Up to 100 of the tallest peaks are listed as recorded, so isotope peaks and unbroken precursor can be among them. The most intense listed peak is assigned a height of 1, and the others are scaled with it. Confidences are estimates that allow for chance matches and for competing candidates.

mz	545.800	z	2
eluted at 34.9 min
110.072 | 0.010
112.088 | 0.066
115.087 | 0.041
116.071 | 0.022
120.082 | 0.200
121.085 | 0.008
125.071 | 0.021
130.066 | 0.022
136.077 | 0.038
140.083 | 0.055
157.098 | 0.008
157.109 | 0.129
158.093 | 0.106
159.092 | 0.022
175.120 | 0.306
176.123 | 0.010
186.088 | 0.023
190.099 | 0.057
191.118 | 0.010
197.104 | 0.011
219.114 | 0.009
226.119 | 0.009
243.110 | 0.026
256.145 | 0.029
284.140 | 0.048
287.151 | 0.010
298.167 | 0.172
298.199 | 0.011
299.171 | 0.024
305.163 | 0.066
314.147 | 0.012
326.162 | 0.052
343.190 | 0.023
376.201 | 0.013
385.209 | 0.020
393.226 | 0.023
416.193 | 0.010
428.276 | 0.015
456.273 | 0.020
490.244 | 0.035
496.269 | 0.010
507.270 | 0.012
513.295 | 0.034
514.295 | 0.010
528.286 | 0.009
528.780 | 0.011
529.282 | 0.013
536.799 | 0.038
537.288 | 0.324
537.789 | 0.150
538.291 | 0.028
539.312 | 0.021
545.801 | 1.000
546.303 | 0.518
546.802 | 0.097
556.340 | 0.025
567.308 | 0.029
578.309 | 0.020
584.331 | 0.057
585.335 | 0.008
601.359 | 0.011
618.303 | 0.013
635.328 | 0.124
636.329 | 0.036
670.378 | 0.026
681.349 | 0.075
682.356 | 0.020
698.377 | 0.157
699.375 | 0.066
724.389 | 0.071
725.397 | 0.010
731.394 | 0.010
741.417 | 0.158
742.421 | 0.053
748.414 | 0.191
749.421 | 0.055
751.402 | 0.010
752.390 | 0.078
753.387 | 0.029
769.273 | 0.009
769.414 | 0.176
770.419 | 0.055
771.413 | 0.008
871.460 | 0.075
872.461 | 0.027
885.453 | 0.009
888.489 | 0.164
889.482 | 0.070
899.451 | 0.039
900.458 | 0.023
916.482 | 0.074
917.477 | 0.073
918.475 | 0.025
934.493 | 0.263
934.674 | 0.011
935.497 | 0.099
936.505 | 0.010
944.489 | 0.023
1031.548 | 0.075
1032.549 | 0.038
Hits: {"RWLGANAFR": "99%"}
Explained intensity: 84%; Protein: Beta-glucuronidase (GUSB, P08236)
Annotated peaks: p^2+ (545.801), p^2+ isotope (546.303), p-17^2+ (537.288), y1 (175.120), y8 (934.493), Imm-F (120.082), y7 (748.414), b7 (769.414), a8 (888.489), a7 (741.417), b6 (698.377), p-17^2+ isotope (537.789), y1-18 (157.109), y6 (635.328), y1-17 (158.093), y8 isotope (935.497), p^2+ 2nd isotope (546.802), b7-17 (752.390), b6-17 (681.349), b8 (916.482), b8 isotope (917.477), y2-17 (305.163), b6 isotope (699.375), Imm-R-17 (112.088), b5 (584.331), b7 isotope (770.419), y7 isotope (749.421), a7 isotope (742.421), b2-17 (326.162), b8-17 (899.451), p-18^2+ (536.799), y6 isotope (636.329), y4-17 (490.244), b4 (513.295), b7-17 isotope (753.387), b5-17 (567.308), p-17^2+ 2nd isotope (538.291), a6 (670.378), int(GAN) (243.110), b8 2nd isotope (918.475), a5 (556.340), b8-17 isotope (900.458), b2 (343.190), y3 (393.226), int(AN) (186.088), Imm-W (159.092), b6-17 isotope (682.356), b7^2+ (385.209), b3 (456.273), y5 (578.309), a3 (428.276), y3-17 (376.201), y6-17 (618.303), int(GANA) (314.147), y4 (507.270), b4 isotope (514.295), int(AF-28) (191.118), y7-17 (731.394), b7-18 (751.402), y1 isotope (176.123), y8 2nd isotope (936.505), b4-17 (496.269), int(AF) (219.114), Imm-F isotope (121.085), b5 isotope (585.335)

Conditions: The sample was taken from Homo sapiens. Which fragmentation method? HCD.